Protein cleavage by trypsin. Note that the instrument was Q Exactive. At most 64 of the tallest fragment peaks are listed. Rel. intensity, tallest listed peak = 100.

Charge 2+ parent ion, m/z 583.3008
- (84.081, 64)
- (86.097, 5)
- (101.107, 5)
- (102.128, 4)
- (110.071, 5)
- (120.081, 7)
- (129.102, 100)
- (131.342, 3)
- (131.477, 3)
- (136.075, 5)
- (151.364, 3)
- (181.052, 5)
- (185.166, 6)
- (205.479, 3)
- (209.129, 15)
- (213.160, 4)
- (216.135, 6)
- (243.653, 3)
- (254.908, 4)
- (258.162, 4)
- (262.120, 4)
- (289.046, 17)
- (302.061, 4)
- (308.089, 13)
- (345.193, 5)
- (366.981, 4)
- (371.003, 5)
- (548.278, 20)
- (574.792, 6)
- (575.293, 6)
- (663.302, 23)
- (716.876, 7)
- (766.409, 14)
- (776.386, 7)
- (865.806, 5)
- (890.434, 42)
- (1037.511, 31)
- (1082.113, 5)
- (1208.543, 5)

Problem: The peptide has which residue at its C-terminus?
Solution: R, that is, arginine.

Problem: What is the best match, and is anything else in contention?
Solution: KFNLDSTQGR
How sure: secure

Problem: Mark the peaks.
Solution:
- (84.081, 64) imm(K-NH3)
- (86.097, 5) imm(L/I)
- (101.107, 5) a1
- (102.128, 4) unassigned
- (110.071, 5) unassigned
- (120.081, 7) imm(F)
- (129.102, 100) unassigned
- (131.342, 3) unassigned
- (131.477, 3) unassigned
- (136.075, 5) unassigned
- (151.364, 3) unassigned
- (181.052, 5) unassigned
- (185.166, 6) unassigned
- (205.479, 3) unassigned
- (209.129, 15) unassigned
- (213.160, 4) unassigned
- (216.135, 6) unassigned
- (243.653, 3) unassigned
- (254.908, 4) unassigned
- (258.162, 4) b2-H2O
- (262.120, 4) unassigned
- (289.046, 17) unassigned
- (302.061, 4) unassigned
- (308.089, 13) unassigned
- (345.193, 5) unassigned
- (366.981, 4) unassigned
- (371.003, 5) unassigned
- (548.278, 20) y5
- (574.792, 6) parent-NH3²⁺
- (575.293, 6) parent-NH3²⁺ M+1
- (663.302, 23) y6
- (716.876, 7) unassigned
- (766.409, 14) unassigned
- (776.386, 7) y7
- (865.806, 5) unassigned
- (890.434, 42) y8
- (1037.511, 31) y9
- (1082.113, 5) unassigned
- (1208.543, 5) unassigned

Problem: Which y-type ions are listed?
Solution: y5, y6, y7, y8 and y9.